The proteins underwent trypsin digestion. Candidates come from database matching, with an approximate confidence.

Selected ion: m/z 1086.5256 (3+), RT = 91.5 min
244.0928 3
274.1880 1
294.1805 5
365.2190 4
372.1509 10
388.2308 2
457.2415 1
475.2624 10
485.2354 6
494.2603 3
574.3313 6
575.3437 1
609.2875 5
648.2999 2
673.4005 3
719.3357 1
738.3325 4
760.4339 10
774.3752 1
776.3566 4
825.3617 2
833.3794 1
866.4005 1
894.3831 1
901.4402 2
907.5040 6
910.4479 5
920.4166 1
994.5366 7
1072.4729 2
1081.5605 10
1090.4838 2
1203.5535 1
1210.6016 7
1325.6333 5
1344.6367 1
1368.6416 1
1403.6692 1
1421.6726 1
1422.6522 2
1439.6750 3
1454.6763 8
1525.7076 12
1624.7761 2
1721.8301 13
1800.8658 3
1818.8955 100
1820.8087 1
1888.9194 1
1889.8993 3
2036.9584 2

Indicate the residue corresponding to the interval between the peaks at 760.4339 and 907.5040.
Difference 147.0701, in line with phenylalanine (F) (residue mass 147.0684).

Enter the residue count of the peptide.
It contains 31 residues.

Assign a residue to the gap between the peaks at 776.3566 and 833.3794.
The separation is 57.0228, consistent with glycine (G) at residue mass 57.0215.

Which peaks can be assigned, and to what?
244.09 [b2], 274.19 [y2], 294.18 [int PPV], 365.22 [int APPV], 372.15 [b3], 388.23 [y3], 457.24 [a4], 475.26 [y4], 485.24 [b4], 494.26 [int PPVAE], 574.33 [y5], 609.29 [int PPVAED], 648.30 [b5], 673.40 [y6], 719.34 [y13-17^2], 760.43 [y7], 776.36 [b7], 833.38 [b8], 901.44 [y17-17^2], 907.50 [y8], 920.42 [b9], 994.54 [y9], 1081.56 [y10], 1090.48 [b11-18], 1203.55 [b12-18], 1210.60 [y11], 1325.63 [y12], 1368.64 [b13], 1421.67 [b14-18], 1422.65 [b14-17], 1439.68 [b14], 1454.68 [y13], 1525.71 [y14], 1624.78 [y15], 1721.83 [y16], 1800.87 [y17-18], 1818.90 [y17], 1889.90 [y18]

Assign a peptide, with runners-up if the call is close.
  DQQIYGAGSTSIFAPPVAEDESSFSVVSNVR	99%

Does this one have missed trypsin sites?
The peptide contains none.

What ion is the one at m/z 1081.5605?
The ion y10 accounts for m/z 1081.5605: the last 10 residues (SSFSVVSNVR), charge 1+.

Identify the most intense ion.
The peak at m/z 1818.8955 is the ion y17, which here means the last 17 residues (PPVAEDESSFSVVSNVR), charge 1+.